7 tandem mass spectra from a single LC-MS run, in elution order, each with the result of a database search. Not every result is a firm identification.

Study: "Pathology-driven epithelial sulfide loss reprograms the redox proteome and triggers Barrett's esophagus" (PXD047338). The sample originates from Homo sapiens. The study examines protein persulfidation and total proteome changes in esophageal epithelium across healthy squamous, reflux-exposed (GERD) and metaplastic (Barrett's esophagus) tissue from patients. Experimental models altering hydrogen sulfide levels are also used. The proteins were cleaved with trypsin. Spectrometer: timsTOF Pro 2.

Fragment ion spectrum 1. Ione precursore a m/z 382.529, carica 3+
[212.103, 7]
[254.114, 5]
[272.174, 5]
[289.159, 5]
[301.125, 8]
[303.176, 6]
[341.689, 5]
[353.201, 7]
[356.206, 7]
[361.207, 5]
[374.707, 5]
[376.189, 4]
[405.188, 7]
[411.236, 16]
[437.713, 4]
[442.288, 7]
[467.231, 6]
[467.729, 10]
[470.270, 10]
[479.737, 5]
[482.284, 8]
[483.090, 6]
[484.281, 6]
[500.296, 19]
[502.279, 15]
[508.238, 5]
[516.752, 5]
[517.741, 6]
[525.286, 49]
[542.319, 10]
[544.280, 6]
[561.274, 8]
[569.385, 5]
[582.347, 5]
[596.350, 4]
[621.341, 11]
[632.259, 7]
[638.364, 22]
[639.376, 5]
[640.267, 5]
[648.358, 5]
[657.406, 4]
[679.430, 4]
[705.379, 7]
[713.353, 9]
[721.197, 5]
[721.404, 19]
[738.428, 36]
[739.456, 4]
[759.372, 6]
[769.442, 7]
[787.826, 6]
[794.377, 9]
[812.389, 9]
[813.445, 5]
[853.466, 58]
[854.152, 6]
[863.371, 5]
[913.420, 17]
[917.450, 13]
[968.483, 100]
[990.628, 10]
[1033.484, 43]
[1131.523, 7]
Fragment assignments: 272.174 y2, 542.319 y4, 516.752 y8(2+), 437.713 b7(2+), 853.466 y7-CH4SO, 508.238 y8-NH3(2+)
Peptide: LDDM[+15.9949]INRPR (fairly confident)
Backbone bonds with an ion: 3 of 8

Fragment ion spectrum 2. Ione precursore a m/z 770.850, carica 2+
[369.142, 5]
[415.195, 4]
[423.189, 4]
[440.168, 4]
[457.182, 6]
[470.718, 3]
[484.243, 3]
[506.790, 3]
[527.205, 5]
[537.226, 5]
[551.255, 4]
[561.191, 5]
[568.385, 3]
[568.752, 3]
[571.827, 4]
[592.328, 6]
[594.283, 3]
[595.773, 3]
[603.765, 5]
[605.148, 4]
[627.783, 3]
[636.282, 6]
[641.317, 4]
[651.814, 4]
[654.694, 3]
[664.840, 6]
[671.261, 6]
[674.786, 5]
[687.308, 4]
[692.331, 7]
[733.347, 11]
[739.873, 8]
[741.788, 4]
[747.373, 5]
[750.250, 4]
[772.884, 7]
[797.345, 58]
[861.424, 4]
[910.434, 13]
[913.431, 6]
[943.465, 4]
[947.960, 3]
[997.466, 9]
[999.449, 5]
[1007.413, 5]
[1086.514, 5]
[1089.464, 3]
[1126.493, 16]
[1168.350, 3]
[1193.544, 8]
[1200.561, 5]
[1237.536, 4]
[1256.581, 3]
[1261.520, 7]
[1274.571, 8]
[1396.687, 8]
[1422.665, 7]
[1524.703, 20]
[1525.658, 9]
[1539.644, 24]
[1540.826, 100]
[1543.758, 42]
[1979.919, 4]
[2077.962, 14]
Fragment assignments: 423.189 y3, 537.226 y4, 797.345 y6, 910.434 y7, 997.466 y8, 1126.493 y9, 627.783 y10(2+), 415.195 b4, 733.347 y6-CH4SO, 1237.536 y10-NH3, 527.205 b5-NH3
Peptide: SAQQESLPYNM[+15.9949]EK (confident)
Backbone bonds with an ion: 7 of 12 | Organism: Homo sapiens

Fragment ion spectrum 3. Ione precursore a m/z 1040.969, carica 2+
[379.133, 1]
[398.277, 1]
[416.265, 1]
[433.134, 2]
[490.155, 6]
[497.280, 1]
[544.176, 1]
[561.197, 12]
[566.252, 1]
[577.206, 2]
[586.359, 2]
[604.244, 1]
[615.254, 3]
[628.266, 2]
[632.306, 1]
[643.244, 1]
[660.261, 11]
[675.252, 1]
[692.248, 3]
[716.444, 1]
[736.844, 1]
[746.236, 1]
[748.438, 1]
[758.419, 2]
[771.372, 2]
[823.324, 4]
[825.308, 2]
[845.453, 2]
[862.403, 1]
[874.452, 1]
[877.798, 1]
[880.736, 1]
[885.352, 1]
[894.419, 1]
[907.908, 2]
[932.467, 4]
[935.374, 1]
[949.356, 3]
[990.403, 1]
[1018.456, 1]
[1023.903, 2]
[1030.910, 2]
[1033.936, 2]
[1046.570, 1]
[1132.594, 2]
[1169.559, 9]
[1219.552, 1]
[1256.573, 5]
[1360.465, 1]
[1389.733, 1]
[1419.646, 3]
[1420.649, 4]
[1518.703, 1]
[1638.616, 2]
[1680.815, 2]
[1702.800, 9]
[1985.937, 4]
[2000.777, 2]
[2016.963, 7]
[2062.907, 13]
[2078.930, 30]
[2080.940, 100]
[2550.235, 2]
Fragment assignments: 416.265 y3, 586.359 y5, 758.419 y7, 845.453 y8, 932.467 y9, 1132.594 y11, 1702.800 y16, 379.133 b4, 692.248 b7, 949.356 b9, 885.352 b9-CH4SO, 2080.940 parent
Peptide: SSGM[+15.9949]PTDQESLSSGDAVLQR (fairly confident)
Backbone bonds with an ion: 8 of 19 | Organism: Homo sapiens

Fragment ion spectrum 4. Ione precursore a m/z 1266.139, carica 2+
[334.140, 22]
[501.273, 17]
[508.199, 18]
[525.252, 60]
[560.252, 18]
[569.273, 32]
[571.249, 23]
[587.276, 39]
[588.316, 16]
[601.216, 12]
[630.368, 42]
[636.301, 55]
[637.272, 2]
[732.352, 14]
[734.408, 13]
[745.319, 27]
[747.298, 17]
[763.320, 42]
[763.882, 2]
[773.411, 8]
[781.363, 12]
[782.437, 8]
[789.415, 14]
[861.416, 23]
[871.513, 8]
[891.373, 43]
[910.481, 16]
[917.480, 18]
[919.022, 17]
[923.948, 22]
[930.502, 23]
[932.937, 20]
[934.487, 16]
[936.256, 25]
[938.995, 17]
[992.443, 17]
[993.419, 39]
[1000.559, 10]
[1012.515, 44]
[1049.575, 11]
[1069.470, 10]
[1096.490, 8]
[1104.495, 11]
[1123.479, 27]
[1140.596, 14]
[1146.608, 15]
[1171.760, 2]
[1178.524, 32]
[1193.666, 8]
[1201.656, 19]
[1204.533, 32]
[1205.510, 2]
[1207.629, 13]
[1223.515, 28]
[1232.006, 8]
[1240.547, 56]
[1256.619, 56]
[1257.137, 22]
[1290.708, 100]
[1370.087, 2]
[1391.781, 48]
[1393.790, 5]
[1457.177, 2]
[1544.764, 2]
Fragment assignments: 630.368 y5, 871.513 y7, 1193.666 y10, 1290.708 y11, 1391.781 y12, 1201.656 y20(2+), 508.199 b4, 1257.137 parent-H2O(2+)
Peptide: [+42.0106]-SSYQQKQTFTPPPQLQQQQVK (tentative); or LDLIAQQM[+15.9949]MPEVRGALFGANANR (doubtful)
The evidence is split between these peptides.

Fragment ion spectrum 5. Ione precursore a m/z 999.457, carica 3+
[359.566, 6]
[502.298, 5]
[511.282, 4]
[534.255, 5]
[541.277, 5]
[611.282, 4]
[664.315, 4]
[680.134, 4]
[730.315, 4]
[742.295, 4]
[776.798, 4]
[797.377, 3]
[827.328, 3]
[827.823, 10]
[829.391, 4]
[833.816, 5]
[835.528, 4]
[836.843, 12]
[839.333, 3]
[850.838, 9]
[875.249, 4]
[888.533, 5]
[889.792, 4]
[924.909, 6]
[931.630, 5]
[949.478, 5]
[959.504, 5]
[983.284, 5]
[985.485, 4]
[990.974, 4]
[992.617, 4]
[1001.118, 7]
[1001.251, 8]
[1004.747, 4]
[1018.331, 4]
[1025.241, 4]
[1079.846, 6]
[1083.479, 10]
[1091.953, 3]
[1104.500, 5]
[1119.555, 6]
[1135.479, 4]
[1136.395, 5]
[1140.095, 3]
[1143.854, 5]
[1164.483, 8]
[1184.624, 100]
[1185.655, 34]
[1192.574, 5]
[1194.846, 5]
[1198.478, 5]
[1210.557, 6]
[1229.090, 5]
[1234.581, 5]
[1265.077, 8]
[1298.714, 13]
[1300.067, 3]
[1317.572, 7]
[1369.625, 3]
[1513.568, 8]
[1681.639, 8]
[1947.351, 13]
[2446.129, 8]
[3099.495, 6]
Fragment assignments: 502.298 y4, 959.504 y8, 1184.624 y10, 1164.483 b11, 1513.568 b14, 2446.129 y21-NH3, 1681.639 b15-H2O
Peptide: VEM[+15.9949]GTSSQNDVDM[+15.9949]SWIPQETLNQINK (tentative)

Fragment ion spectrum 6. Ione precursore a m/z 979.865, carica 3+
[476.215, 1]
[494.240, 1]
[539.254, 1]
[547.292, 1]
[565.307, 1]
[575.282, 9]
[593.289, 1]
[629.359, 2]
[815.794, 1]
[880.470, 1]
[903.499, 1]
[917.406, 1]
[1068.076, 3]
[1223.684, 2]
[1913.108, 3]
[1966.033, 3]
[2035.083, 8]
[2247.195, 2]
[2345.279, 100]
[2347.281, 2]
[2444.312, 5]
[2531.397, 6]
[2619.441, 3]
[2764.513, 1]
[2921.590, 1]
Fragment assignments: 593.289 y5, 903.499 b18(2+), 2345.279 b23, 2531.397 b25, 575.282 y5-H2O
Peptide: IGGNEGIDVPIPRFAVGIVIGRNGEM[+15.9949]IK (tentative)

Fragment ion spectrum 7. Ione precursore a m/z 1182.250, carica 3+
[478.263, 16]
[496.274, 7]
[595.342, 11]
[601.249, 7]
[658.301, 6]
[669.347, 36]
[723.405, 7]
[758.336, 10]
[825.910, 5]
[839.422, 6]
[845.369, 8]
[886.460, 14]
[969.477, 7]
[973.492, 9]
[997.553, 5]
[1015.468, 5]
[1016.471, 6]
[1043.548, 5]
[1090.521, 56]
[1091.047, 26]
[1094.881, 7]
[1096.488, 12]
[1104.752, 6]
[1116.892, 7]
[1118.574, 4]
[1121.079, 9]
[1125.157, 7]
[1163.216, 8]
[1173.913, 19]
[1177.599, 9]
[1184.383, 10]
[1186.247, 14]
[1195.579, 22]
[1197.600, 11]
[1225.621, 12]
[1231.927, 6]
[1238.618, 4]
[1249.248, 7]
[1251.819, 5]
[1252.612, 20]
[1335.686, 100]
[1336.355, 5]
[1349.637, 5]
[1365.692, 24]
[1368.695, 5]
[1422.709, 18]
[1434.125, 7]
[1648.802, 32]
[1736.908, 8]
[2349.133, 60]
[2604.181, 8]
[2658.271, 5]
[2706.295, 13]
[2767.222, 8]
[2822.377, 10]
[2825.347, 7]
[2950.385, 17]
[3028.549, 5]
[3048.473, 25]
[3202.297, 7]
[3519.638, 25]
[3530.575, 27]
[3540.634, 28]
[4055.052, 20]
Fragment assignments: 886.460 y8, 973.492 y9, 1238.618 y12, 1335.686 y13, 1422.709 y14, 1648.802 y16, 1090.521 y21(2+), 2822.377 y27, 2950.385 y28, 496.274 b5, 595.342 b6, 723.405 b7, 1195.579 b11, 1252.612 b12, 1365.692 b13, 478.263 b5-H2O
Peptide: [-17.0265]-QVVSVVQDEEVGLPFEASPESPPPASPDGVTEIR (fairly confident)
Backbone bonds with an ion: 12 of 33 | Organism: Homo sapiens